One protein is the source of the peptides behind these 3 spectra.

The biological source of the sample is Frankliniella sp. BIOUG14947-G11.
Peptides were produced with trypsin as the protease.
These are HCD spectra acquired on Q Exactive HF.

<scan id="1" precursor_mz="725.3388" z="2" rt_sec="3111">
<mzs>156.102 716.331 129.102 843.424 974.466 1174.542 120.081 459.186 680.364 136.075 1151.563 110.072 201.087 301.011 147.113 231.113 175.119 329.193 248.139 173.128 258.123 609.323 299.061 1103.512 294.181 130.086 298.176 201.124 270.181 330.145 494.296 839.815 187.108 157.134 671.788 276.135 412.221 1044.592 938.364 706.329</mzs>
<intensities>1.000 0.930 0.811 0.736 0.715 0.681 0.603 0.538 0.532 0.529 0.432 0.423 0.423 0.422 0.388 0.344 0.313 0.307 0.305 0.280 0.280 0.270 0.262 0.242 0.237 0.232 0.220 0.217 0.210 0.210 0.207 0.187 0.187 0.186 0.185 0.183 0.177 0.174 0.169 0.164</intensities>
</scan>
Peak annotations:
y1 147.113
y2 294.181
y3 494.296
y4 609.323
y5 680.364
y6 843.424
y7 974.466
y8 1103.512
y9 1174.542
b2 276.135
y1-H2O 129.102
y1-NH3 130.086
b2-H2O 258.123
b3-NH3 330.145
b4-NH3 459.186
b8-H2O 938.364
a2 248.139
parent-H2O^2 716.331
internal AE 201.087
F immonium 120.081
Y immonium 136.075
Interpretation: QFAEMYADK[Lactyl]FK (strong)

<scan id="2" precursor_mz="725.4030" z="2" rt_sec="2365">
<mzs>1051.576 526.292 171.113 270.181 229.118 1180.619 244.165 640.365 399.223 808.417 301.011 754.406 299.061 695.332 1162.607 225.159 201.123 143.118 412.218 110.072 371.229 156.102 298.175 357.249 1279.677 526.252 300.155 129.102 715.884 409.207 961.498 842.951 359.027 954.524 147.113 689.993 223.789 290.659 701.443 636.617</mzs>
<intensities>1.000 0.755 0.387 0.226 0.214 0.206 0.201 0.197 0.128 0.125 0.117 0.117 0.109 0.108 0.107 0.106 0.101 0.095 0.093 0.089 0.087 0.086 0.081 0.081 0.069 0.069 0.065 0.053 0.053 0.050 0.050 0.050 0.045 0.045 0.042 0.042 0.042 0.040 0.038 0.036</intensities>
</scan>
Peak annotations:
y1 147.113
y2 244.165
y3 357.249
y6 640.365
y7 754.406
y8 954.524
y9 1051.576
y9^2 526.292
y10 1180.619
y11 1279.677
b2 171.113
b3 270.181
b4 399.223
y1-H2O 129.102
y10-H2O 1162.607
b9-NH3 961.498
a2 143.118
a4 371.229
internal VE-CO 201.123
internal VE 229.118
internal PK[Lactyl] 298.175
internal AVE 300.155
internal PK[Lactyl]N 412.218
internal PK[Lactyl]NPAD 695.332
Interpretation: VAVEPK[Lactyl]NPADLPK (strong)

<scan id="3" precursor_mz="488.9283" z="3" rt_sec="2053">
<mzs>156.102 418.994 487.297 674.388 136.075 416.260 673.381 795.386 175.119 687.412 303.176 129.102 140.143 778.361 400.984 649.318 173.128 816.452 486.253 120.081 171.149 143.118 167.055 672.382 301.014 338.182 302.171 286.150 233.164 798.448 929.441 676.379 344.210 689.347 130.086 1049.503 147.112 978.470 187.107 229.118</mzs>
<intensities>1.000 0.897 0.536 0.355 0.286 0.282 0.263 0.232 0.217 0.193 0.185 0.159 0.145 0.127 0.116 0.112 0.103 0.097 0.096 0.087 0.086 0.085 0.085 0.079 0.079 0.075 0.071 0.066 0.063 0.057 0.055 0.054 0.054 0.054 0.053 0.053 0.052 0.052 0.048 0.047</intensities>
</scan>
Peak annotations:
y1 175.119
y2 303.176
y3 416.260
y4 487.297
y5 687.412
y5^2 344.210
y6 816.452
b4 486.253
b5 649.318
b6 778.361
b7 978.470
b8 1049.503
y2-NH3 286.150
y6-H2O 798.448
Y immonium 136.075
Interpretation: KEDLYEK[Lactyl]AIQR (strong)

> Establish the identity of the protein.
Translation elongation factor 2 (LOC113213389, A0A6J1T4J1, Frankliniella occidentalis).

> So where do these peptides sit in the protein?
QFAEMYADKFK (230-240), KEDLYEKAIQR (425-435), VAVEPKNPADLPK (493-505).

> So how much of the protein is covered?
Of the 844 residues in the protein, the peptides cover 35, or 4%.